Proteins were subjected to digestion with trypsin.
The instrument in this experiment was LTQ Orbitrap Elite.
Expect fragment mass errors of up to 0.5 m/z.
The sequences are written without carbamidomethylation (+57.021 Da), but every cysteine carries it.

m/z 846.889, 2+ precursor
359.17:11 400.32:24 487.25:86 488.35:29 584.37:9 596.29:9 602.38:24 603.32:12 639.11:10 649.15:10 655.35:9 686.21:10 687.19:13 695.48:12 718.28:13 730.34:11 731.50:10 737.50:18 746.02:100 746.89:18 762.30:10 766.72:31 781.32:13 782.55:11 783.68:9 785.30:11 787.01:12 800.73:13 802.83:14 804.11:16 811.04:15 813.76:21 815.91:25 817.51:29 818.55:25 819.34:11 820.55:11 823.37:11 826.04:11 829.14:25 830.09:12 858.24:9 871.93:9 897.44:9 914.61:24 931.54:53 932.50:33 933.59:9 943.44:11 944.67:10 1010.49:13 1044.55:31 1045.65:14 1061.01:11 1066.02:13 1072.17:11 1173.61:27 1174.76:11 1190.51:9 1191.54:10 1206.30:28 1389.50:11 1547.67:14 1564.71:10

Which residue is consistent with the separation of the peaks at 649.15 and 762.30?
The peaks are 113.15 apart, matching leucine or isoleucine (L/I) with residue mass 113.08.

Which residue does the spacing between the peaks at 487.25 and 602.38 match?
Between the peaks lies a gap of 115.13, matching aspartate (D), for which the residue mass is 115.03.

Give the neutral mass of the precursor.
1691.763 Da, from (m/z − 1.00728) × 2.

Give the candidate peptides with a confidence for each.
1. SDTSEELNSQDSPRK: 99%

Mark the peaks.
mz,ion
746.02,y13²⁺
487.25,y4
931.54,y8
932.50,y8+i
1044.55,y9
488.35,y4+i
817.51,y7
1173.61,y10
602.38,y5
400.32,y3
1045.65,y9+i
695.48,y12²⁺
603.32,y5+i
1174.76,y10+i
730.34,y6
762.30,b7
649.15,b6
584.37,y5-H2O

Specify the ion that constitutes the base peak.
The ion observed at m/z 746.02 is y13²⁺. It represents the last 13 residues (TSEELNSQDSPRK), charge 2+.

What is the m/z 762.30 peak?
The peak at m/z 762.30 is assigned to b7, which represents the first 7 residues (SDTSEEL), charge 1+.

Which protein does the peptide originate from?
Na(+)/H(+) exchange regulatory cofactor NHE-RF (NHERF1, A0A8P0SA85), residues 298 to 312; number of other genes with the same peptide: 1.

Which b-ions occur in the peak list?
b6 and b7.